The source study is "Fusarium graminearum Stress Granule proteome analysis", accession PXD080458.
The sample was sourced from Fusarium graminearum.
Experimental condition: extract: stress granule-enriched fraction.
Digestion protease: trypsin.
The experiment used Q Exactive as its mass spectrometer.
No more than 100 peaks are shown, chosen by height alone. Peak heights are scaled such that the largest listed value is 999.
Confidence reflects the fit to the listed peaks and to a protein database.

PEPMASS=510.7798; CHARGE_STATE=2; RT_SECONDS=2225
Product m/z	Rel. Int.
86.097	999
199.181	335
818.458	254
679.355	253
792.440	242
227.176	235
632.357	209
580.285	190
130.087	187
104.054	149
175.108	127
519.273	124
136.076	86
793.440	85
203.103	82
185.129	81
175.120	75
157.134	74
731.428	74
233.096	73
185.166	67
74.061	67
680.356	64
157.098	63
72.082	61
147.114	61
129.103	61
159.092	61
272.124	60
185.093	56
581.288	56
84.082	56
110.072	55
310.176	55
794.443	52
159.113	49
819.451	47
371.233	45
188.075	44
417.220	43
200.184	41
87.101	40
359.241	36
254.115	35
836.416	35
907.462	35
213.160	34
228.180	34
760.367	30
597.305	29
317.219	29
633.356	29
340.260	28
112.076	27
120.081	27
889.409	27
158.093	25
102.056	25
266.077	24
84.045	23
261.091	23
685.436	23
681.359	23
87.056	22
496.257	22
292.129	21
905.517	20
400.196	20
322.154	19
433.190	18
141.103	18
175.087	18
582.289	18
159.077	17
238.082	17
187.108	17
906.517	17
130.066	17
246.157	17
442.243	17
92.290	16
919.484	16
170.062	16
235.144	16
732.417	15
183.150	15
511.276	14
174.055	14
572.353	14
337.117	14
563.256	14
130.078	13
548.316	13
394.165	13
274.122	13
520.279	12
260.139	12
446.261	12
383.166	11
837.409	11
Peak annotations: immonium V = 72.082 | a(1) = 74.061 | immonium L/I = 86.097 | immonium L/I M+1 = 87.101 | y(1)-NH3 = 158.093 | a(2) = 175.108 | y(1) = 175.120 | b(2)-H2O = 185.093 | b(2) = 203.103 | y(2) = 246.157 | y(4)++ = 260.139 | b(3)-H2O = 272.124 | y(3) = 359.241 | y(4) = 519.273 | y(4) M+1 = 520.279 | y(5) = 632.357 | y(5) M+1 = 633.356 | y(6) = 731.428 | y(7) = 818.458
Proposed peptide: TTSVLC(cam)LAR
Estimated confidence: firm, 99%
Modified residues: carbamidomethylation on C6; Chemical formula: C42H77N13O14S; Calculated monoisotopic mass: 1019.5434 Da; Mass error: +1.6 ppm; Bonds covered: 7 of 8; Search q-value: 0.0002; Protein's organism: Gibberella zeae; Stretches of unproven order: none
Likely also present: LLIVYQNR (2+, m/z 509.81): b(2) = 227.176 | b(3) = 340.260 | y(3) = 417.220 | y(4) = 580.285 | y(5) = 679.355 | y(6) = 792.440 | y(7) = 905.517